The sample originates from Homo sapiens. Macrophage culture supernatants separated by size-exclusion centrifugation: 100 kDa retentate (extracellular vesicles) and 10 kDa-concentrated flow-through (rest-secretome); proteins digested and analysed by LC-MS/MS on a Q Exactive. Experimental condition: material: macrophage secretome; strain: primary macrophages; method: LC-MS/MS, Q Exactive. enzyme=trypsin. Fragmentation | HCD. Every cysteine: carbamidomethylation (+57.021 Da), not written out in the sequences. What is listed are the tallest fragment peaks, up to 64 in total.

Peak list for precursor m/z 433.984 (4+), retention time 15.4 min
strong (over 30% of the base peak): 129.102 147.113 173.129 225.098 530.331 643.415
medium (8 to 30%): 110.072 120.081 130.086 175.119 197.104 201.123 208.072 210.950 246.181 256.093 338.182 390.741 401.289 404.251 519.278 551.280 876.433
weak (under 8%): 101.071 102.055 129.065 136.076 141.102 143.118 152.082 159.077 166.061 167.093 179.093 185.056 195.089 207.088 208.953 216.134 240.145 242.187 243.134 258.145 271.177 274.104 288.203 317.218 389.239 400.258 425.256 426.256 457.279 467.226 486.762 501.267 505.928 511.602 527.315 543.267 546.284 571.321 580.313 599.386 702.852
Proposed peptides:
* SLKAGNASKDEIDSAVK (0.99)
PTMs: none; Intensity explained: 41%; Backbone bonds with an ion: 14 of 16; From protein: Tryptophan--tRNA ligase, cytoplasmic (WARS1, P23381); Location: 25-41; Protein's organism: Homo sapiens; Observed mass: 1731.907 Da
Peak labels: 147.113 [y1] | 246.181 [y2] | 317.218 [y3] | 404.251 [y4] | 519.278 [y5] | 876.433 [y8] | 546.284 [y10^2] | 702.852 [y14^2] | 511.602 [y15^3] | 201.123 [b2] | 400.258 [b4] | 457.279 [b5] | 571.321 [b6] | 486.762 [b10^2] | 551.280 [b11^2] | 129.102 [y1-18] | 130.086 [y1-17] | 501.267 [y5-18] | 173.129 [a2] | 256.093 [DSA-18 internal] | 258.145 [SAV internal] | 274.104 [DSA internal] | 102.055 [E immonium]